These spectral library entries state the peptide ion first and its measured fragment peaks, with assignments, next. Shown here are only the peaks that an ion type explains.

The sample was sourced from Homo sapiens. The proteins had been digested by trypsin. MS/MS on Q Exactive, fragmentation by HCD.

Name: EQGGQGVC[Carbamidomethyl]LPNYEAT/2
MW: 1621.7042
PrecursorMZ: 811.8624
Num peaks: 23
120.066 182 y1
136.076 635 Y immonium
173.092 180 y2-H2O
191.103 230 y2
243.108 102 internal-QGG
354.139 101 b4-H2O
375.166 437 internal-PNY
482.198 169 b5-H2O
504.208 987 internal-PNYE
539.221 315 b6-H2O
540.215 92 b6-NH3
575.246 525 internal-PNYEA
638.285 398 b7-H2O
656.298 450 b7
676.292 342 y6-H2O
694.302 999 y6
807.379 232 y7
816.324 208 b8
911.403 345 b9-H2O
912.402 374 b9-NH3
929.412 728 b9
1140.495 221 b11
1303.561 95 b12
Confidence: 99%